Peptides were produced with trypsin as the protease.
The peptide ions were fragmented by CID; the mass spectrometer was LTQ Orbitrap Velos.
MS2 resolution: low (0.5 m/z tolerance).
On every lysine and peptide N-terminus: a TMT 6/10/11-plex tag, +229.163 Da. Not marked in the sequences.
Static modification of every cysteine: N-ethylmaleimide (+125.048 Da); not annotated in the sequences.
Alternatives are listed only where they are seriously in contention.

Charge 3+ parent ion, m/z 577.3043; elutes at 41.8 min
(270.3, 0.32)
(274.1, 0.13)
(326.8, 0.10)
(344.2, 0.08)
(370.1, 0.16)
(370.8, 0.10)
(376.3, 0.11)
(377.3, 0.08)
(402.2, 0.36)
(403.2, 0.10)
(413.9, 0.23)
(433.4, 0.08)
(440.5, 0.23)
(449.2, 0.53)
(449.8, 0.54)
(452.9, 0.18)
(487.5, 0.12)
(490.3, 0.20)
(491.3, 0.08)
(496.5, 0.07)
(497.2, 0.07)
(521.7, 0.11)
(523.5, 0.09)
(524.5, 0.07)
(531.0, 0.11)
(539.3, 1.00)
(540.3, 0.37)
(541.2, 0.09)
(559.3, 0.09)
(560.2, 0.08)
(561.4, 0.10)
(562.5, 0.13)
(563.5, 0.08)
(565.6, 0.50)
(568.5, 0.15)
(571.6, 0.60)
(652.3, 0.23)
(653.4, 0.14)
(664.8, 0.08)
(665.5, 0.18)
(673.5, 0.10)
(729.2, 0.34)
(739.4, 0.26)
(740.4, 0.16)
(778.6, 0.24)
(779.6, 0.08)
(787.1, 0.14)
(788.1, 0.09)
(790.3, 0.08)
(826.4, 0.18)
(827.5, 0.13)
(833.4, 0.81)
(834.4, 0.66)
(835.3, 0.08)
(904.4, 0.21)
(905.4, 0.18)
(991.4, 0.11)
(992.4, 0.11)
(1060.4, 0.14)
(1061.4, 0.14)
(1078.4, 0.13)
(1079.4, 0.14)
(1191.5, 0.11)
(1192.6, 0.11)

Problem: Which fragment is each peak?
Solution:
270.3	y4^2
274.1	y2
326.8	y5^2
370.1	y6^2
402.2	y3
403.2	y3 M+1
413.9	y7^2
449.2	y8^2
490.3	b2
491.3	b2 M+1
496.5	b6^2
531.0	b7-H2O^2
539.3	y4
540.3	y4 M+1
571.6	precursor-H2O^3
652.3	y5
664.8	b9^2
729.2	b10^2
739.4	y6
778.6	b11^2
826.4	y7
833.4	b4
904.4	b5
991.4	b6
1078.4	b7
1191.5	b8

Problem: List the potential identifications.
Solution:
  FICDASSLHQVR 99%

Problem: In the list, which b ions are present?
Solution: b2, b4, b5, b6, b7, b8, b9, b10 and b11.

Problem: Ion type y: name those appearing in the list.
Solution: y2, y3, y4, y5, y6, y7 and y8.

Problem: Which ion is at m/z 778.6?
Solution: m/z 778.6 = b11^2; the first 11 residues (FICDASSLHQV), charge 2+.

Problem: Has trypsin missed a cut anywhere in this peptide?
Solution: The peptide contains none.